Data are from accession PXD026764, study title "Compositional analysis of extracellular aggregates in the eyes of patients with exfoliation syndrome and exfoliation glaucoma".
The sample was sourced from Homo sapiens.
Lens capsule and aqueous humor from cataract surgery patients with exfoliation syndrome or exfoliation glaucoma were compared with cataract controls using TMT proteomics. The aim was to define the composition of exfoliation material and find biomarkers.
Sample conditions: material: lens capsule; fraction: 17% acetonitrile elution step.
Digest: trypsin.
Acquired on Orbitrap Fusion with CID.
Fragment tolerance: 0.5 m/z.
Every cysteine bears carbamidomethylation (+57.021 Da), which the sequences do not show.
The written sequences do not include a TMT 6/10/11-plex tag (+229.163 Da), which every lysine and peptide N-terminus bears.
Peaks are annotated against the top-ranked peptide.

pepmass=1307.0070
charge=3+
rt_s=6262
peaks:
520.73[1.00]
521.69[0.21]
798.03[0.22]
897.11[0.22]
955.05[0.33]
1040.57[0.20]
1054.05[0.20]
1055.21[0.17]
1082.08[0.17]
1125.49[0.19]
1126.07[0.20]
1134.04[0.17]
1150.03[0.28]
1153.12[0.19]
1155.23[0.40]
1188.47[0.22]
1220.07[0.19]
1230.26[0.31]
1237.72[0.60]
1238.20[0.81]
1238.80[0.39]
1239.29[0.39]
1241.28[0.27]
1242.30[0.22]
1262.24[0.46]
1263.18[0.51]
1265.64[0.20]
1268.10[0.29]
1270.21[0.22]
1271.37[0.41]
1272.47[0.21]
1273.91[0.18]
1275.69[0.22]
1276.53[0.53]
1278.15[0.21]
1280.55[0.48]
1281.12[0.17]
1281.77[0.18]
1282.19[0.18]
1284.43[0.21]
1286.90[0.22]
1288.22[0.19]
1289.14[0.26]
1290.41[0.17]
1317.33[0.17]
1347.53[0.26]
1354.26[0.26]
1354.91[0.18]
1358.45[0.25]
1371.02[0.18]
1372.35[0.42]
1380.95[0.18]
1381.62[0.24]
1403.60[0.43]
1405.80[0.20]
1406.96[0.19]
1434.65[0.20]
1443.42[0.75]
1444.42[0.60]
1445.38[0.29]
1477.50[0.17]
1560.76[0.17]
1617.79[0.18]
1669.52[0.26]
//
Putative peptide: no peptide assigned
Neutral mass: 3917.999 Da